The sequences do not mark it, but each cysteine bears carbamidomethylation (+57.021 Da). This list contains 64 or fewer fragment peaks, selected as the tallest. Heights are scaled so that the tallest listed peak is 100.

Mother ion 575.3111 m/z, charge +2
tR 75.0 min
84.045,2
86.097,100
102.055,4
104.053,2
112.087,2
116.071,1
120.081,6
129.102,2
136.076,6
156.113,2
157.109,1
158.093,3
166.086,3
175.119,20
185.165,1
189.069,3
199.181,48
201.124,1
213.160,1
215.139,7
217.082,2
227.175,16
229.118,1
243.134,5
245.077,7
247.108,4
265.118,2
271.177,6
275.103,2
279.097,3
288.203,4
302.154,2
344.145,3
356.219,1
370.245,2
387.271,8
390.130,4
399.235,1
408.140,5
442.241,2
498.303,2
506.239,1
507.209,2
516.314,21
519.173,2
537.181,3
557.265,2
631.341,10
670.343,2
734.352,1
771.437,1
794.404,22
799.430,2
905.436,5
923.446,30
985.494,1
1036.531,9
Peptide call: ILEYDEVLR
Confidence: almost certain, 99%
Modifications: none; Cleavages seen: 8 of 8; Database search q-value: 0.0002; Precursor neutral mass: 1148.608 Da
Interpreted peaks:
84.045,2 (imm E-18)
86.097,100 (imm L/I)
102.055,4 (imm E)
104.053,2 (unknown)
112.087,2 (imm R-17)
116.071,1 (unknown)
120.081,6 (unknown)
129.102,2 (unknown)
136.076,6 (imm Y)
156.113,2 (unknown)
157.109,1 (y1-18)
158.093,3 (y1-17)
166.086,3 (unknown)
175.119,20 (y1)
185.165,1 (int VL-28)
189.069,3 (unknown)
199.181,48 (a2)
201.124,1 (int EV-28)
213.160,1 (int VL)
215.139,7 (int LE-28)
217.082,2 (int DE-28)
227.175,16 (b2)
229.118,1 (int EV)
243.134,5 (int LE)
245.077,7 (int DE)
247.108,4 (unknown)
265.118,2 (unknown)
271.177,6 (y2-17)
275.103,2 (unknown)
279.097,3 (int YD)
288.203,4 (y2)
302.154,2 (unknown)
344.145,3 (int DEV)
356.219,1 (b3)
370.245,2 (y3-17)
387.271,8 (y3)
390.130,4 (int EYD-18)
399.235,1 (unknown)
408.140,5 (int EYD)
442.241,2 (unknown)
498.303,2 (y4-18)
506.239,1 (unknown)
507.209,2 (int YDEV)
516.314,21 (y4)
519.173,2 (unknown)
537.181,3 (int EYDE)
557.265,2 (unknown)
631.341,10 (y5)
670.343,2 (unknown)
734.352,1 (unknown)
771.437,1 (unknown)
794.404,22 (y6)
799.430,2 (unknown)
905.436,5 (y7-18)
923.446,30 (y7)
985.494,1 (unknown)
1036.531,9 (y8)

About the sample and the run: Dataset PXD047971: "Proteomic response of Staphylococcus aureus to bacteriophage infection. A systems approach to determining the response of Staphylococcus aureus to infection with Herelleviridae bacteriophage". The sample was obtained from Staphylococcus aureus. Sample conditions: strain: SA191REV (sequence type 239); material: cells; medium: LB. The proteins underwent trypsin digestion. The measurements were made on Q Exactive HF.